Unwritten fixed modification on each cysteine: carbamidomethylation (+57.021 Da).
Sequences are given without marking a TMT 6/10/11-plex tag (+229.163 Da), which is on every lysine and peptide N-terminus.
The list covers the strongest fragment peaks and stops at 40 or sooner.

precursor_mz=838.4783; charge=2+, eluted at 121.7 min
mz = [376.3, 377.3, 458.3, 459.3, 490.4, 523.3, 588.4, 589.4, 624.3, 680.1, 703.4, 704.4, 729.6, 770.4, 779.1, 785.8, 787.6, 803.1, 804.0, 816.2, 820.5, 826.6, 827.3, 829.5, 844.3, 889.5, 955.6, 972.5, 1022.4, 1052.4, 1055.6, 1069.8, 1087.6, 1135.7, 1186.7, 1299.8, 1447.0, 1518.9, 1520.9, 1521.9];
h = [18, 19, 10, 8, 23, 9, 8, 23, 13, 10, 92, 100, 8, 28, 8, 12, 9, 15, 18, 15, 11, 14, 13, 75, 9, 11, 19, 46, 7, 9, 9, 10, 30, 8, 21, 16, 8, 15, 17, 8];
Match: FLVDQGYTFK
Chance of being right: 0.99
Calculated monoisotopic mass: 1674.9387 Da
Cleavages seen: 8 of 9
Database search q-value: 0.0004
From protein: DNA 3'-5' helicase (PAPYR_10231, A0ABQ8UBD3)
Protein positions: 810-819
Organism: Paratrimastix pyriformis
Order taken from the database: Q5-G6
Fragment annotation:
b4 704.4
precursor-18(2+) 829.5
y6 972.5
y7 1087.6
b2 490.4
b3 589.4
y8 1186.7
y6-17 955.6
b1 377.3
y1 376.3
y9 1299.8
y5-18 826.6
y3 624.3
b6 889.5
y4 787.6
y2 523.3
b8-18 1135.7

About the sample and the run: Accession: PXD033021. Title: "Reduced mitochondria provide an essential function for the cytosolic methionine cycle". Origin (species): Paratrimastix pyriformis. Conditions of this sample: material: cells; tmt channels: differential centrifugation subcellular fractions (LOPIT). Proteins were subjected to digestion with trypsin. Instrument: Orbitrap Fusion (fragmentation by CID). Fragment m/z values are accurate only to about 0.5.